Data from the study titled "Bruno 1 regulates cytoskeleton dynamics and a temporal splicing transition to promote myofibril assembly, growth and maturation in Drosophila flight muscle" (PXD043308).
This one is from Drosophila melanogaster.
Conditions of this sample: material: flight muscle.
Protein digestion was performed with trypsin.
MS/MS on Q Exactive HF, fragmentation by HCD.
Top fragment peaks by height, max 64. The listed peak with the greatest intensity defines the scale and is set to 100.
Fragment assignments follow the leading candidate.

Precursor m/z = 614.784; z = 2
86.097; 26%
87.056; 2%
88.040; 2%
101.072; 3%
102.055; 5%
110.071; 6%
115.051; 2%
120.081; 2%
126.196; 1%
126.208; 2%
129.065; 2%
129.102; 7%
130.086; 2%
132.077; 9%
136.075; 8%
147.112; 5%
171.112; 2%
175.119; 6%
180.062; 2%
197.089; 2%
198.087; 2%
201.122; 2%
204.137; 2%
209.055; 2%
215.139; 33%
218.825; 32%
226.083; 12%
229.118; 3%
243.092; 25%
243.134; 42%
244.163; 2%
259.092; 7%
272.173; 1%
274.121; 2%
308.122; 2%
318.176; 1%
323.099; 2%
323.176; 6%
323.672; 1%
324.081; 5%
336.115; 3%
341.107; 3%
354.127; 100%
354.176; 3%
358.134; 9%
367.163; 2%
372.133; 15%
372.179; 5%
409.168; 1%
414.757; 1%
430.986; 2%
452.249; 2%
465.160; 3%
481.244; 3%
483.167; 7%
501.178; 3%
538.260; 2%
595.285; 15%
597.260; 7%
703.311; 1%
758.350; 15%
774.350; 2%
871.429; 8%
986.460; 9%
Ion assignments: 147.112 (y(1)); 481.244 (y(5)); 538.260 (y(6)); 595.285 (y(7)); 758.350 (y(8)); 871.429 (y(9)); 986.460 (y(10)); 358.134 (b(3)); 129.102 (y(1)-H2O); 130.086 (y(1)-NH3); 226.083 (b(2)-NH3); 341.107 (b(3)-NH3); 87.056 (a(1)); 86.097 (imm L/I); 88.040 (imm D); 101.072 (imm Q); 136.075 (imm Y)
Putative peptide: NQDLYGGGGGYK [0.99]
Elemental formula: C53H77N15O19 | Calculated monoisotopic mass: 1227.5520 Da | Matched intensity: 26% | Backbone bonds with an ion: 7 of 11 | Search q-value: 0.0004 | Protein: GEO12018p1 (Srg1, Q9VC22) | Residues: 127-138 | Stretches of unproven order: N1-Q2, G8-Y11